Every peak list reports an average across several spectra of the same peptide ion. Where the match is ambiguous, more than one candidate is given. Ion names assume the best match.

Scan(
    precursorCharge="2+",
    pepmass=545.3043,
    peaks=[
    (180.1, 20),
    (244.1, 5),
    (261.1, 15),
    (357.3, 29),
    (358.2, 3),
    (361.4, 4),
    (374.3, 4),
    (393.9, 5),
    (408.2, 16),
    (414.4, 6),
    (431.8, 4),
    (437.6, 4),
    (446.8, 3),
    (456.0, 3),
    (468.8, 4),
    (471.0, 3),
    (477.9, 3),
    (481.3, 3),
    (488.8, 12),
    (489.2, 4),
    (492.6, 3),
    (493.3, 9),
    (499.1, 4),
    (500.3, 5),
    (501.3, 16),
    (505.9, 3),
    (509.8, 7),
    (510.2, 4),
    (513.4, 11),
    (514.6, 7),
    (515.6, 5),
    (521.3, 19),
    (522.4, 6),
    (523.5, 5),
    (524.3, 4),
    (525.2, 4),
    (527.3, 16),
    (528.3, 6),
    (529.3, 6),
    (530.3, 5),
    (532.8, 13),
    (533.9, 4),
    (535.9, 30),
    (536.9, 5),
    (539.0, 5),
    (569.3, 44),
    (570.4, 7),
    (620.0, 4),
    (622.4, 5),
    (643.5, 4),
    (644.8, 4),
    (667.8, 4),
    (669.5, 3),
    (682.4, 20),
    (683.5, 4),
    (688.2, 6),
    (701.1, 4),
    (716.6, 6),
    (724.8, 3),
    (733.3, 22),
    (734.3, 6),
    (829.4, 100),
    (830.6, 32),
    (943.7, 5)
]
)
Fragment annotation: y3 at 357.3, y5 at 569.3, y6 at 682.4, y7 at 829.4, y8++ at 488.8, b2 at 261.1, b3 at 408.2, b4 at 521.3, b6 at 733.3, a4 at 493.3, precursor-H2O++ at 535.9, y3 isotope at 358.2, b4 isotope at 522.4, y5 isotope at 570.4, y6 isotope at 683.5, b6 isotope at 734.3, y7 isotope at 830.6
Call: LM(ox)FLPDPIK (99%)
Modifications: oxidation on M2
Backbone bonds with an ion: 5 of 8
From protein: Probable glutamine--tRNA ligase (qrs1, Q9Y7Y8)
Order taken from the database: P5-D6, P7-K9

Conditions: organism=Schizosaccharomyces pombe. The technique used to fragment the peptides was CID. Expect fragment mass errors of up to 0.5 m/z.